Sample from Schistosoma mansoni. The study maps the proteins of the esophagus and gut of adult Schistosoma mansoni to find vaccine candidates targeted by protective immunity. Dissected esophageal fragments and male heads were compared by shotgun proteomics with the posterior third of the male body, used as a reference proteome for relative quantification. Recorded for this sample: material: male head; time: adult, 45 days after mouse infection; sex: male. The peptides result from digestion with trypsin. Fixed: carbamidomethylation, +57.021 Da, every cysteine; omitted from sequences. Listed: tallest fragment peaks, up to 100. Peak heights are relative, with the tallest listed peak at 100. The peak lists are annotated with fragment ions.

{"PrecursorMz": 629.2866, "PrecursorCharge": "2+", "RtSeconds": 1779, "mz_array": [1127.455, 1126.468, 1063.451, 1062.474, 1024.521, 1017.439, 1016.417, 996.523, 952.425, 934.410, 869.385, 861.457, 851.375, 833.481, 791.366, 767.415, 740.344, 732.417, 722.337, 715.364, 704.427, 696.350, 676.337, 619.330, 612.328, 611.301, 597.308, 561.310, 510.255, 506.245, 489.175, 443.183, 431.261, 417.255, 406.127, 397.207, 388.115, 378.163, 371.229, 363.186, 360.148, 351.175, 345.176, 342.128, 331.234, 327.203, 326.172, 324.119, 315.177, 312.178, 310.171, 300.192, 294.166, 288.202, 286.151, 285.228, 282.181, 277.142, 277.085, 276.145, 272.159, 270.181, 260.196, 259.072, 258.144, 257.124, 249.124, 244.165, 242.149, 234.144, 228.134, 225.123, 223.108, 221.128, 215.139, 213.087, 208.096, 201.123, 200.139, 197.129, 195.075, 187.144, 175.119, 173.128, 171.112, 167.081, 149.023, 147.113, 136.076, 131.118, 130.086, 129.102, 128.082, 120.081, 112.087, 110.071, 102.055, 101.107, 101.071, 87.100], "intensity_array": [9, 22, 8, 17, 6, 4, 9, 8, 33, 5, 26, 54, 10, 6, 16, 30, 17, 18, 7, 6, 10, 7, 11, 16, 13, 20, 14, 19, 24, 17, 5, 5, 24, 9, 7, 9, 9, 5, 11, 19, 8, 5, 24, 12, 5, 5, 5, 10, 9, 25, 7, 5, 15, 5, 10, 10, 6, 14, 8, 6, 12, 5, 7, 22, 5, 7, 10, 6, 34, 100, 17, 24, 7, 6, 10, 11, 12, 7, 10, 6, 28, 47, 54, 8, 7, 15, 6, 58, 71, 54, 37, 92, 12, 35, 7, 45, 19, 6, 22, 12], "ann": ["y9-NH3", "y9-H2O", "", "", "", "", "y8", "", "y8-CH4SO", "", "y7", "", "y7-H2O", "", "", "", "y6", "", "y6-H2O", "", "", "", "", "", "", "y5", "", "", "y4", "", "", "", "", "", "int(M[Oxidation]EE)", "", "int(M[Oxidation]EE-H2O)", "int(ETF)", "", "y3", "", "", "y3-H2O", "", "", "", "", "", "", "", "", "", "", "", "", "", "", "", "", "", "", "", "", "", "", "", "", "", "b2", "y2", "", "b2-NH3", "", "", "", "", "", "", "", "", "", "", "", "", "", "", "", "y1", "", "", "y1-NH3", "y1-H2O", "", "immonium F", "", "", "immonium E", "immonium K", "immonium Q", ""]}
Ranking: {"IQM[Oxidation]EETFESK": "secure, 99%"}
Modifications: oxidation on M3 | Mass error: -0.7 ppm | Bond coverage: 8 of 9 | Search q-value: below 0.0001 | Protein match: LTD domain-containing protein (A0A5K4FFR4) | Species: Schistosoma mansoni | Measured neutral mass: 1256.559 Da | Residues the ladder does not order: I1-Q2
Likely also present: HRPDLIEYSK [z=2] - b2 294.166, y3 397.207, b4 506.245, b5 619.330, b6 732.417, b7 861.457, b8 1024.521